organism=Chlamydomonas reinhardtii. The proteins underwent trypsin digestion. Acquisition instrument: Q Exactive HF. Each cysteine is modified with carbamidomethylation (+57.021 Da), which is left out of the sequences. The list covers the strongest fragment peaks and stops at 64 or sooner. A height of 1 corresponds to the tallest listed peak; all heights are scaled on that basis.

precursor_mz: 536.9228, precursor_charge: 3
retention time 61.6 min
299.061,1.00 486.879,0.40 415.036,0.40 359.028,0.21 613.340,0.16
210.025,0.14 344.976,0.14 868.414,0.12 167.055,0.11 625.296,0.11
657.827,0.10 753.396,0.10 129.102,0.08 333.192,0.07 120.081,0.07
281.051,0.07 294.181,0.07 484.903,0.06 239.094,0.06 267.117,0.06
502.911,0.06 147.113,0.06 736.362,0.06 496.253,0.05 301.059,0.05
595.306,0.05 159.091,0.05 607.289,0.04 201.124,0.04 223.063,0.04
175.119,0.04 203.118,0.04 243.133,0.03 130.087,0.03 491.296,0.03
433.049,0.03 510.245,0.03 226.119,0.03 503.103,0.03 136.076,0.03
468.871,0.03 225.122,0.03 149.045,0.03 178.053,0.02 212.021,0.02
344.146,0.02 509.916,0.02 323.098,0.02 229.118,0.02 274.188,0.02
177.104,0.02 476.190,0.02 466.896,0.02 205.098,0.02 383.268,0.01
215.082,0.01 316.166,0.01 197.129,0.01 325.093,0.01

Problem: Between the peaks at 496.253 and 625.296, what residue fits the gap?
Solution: The distance between the peaks is 129.043, which fits the residue mass of glutamate (E), 129.043.

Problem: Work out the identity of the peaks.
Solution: 147.11 y1+ | 333.19 y2+ | 496.25 y3+ | 625.30 y4+ | 753.40 y5+ | 868.41 y6+ | 657.83 y10++ | 129.10 y1-H2O+ | 130.09 y1-NH3+ | 316.17 y2-NH3+ | 607.29 y4-H2O+ | 736.36 y5-NH3+ | 267.12 a2+ | 120.08 imm F | 136.08 imm Y | 159.09 imm W

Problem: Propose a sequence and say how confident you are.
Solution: M[Oxidation]FGFNKDKEYWK
Confidence in the match: firm